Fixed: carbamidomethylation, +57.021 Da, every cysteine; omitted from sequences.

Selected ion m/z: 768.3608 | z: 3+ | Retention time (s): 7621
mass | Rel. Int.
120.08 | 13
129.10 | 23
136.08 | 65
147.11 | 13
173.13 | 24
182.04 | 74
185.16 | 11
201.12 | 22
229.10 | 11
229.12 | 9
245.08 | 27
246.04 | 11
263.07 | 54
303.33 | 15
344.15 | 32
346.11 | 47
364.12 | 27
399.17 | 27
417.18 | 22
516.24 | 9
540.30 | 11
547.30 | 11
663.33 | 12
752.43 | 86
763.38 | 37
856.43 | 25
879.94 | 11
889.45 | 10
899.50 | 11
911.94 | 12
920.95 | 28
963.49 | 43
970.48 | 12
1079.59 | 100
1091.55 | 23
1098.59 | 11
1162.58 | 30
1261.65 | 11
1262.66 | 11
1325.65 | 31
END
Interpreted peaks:
129.10  y1-H2O
136.08  Imm-Y
147.11  y1
173.13  TV-CO internal
201.12  TV internal
229.12  VE internal
263.07  b2
346.11  b3-H2O
364.12  b3
399.17  EWT-H2O internal
417.18  EWT internal
516.24  TVEW internal
547.30  y4
663.33  y11++
763.38  y6
856.43  y14++
899.50  y8-CH4SO
911.94  y15-H2O++
920.95  y15++
963.49  y8
970.48  y16++
1091.55  y9
1098.59  y10-CH4SO
1162.58  y10
1261.65  y11-CH4SO
1262.66  y11-CH4SO iso1
1325.65  y11
Sequence: DM(+15.99)TVEWTVYAQSLTDRPM(+15.99)K
Assignment confidence: 99%
Not ruled out: nothing close
Formula: C99H155N25O34S2
Monoisotopic mass: 2302.0610 Da
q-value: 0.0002
Protein match: 5-methyltetrahydropteroyltriglutamate--homocysteine methyltransferase (metE, B9L8D5)
Protein positions: 527-545
Observed mass: 2302.061 Da

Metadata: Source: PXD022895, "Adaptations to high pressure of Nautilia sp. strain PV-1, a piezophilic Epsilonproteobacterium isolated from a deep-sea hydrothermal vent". Source organism: Nautilia sp. PV-1. Experimental condition: strain: PV-1; material: cells; genome: NZ_CP026530. The digestion used trypsin. The instrument used was Q Exactive HF.